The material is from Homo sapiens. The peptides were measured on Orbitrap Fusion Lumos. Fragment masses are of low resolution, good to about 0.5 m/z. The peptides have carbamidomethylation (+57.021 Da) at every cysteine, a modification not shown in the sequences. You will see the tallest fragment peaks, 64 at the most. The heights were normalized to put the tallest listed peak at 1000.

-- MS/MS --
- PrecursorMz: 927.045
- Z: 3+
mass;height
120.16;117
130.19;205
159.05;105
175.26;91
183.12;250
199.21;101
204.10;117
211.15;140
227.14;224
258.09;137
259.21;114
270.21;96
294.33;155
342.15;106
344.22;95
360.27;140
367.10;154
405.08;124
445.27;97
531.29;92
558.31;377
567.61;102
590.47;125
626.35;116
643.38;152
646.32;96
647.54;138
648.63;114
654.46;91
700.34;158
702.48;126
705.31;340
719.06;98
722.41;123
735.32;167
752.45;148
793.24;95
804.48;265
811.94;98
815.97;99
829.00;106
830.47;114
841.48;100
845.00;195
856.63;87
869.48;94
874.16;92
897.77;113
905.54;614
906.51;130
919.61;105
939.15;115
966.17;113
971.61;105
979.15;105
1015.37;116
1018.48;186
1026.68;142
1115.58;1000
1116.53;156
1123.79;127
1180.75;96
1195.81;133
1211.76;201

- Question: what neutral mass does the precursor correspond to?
  2778.113 Da, found by subtracting 1.00728 from the m/z and multiplying the difference by 3.

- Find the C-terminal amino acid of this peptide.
  Arginine, written R.

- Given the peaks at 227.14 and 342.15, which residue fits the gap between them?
  The gap is 115.01, which matches aspartate (D), residue mass 115.03.

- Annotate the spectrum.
  159.05: immonium W, 199.21: a2, 227.14: b2, 342.15: b3, 558.31: y9^2 or a5, 705.31: y5, 804.48: y6, 905.54: y7, 906.51: y7 isotope, 1018.48: y8, 1115.58: y9, 1116.53: y9 isotope

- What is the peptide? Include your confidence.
  ILDEDS(+79.97)WS(+79.97)DGEQEPITVDQTWR
ID confidence: 99%

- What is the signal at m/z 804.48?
  m/z 804.48 corresponds to y6, i.e. the last 6 residues (VDQTWR), charge 1+.